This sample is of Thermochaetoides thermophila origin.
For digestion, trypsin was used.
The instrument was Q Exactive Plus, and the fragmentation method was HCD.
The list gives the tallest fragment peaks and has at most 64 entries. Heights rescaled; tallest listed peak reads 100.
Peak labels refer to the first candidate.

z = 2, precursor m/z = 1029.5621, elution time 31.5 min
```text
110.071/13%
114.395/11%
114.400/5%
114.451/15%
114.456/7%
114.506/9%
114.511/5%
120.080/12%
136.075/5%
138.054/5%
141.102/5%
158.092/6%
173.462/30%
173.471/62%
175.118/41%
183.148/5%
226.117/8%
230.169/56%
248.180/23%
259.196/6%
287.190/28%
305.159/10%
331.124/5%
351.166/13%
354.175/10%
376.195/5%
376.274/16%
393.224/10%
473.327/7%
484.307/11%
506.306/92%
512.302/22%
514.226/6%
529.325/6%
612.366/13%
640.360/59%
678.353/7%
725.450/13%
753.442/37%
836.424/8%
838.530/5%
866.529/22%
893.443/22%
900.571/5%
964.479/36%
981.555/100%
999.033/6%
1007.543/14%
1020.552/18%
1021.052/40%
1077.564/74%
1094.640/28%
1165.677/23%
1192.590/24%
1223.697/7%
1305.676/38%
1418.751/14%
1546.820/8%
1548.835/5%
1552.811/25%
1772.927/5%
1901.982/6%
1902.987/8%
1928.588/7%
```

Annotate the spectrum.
[(120.080, "Imm-F"), (158.092, "y1-NH3"), (175.118, "y1"), (226.117, "int(PQ)"), (230.169, "whole tag"), (259.196, "a1"), (287.190, "b1"), (305.159, "y2-NH3"), (331.124, "int(GTGD)"), (354.175, "int(PQQ)"), (376.195, "y3-NH3"), (393.224, "y3"), (484.307, "a3"), (506.306, "y4"), (512.302, "b3"), (612.366, "a4"), (640.360, "b4"), (678.353, "y6"), (725.450, "a5"), (753.442, "b5"), (836.424, "y8"), (838.530, "a6"), (866.529, "b6"), (893.443, "y9"), (964.479, "y10"), (981.555, "b7"), (1020.552, "prec-H2O++"), (1021.052, "prec-NH3++"), (1077.564, "y11"), (1094.640, "b8"), (1165.677, "b9"), (1192.590, "y12"), (1305.676, "y13"), (1418.751, "y14"), (1546.820, "y15"), (1552.811, "b14")]

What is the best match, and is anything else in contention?
  [TMT6plex]-GPQQILDIAGGTGDIAFR | firm, 99%

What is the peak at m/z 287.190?
m/z 287.190 represents b1, namely the first residue (G), charge 1+.

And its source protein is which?
2-methoxy-6-polyprenyl-1,4-benzoquinol methylase, mitochondrial (COQ5, G0S8V1, Chaetomium thermophilum), residues 140 to 157.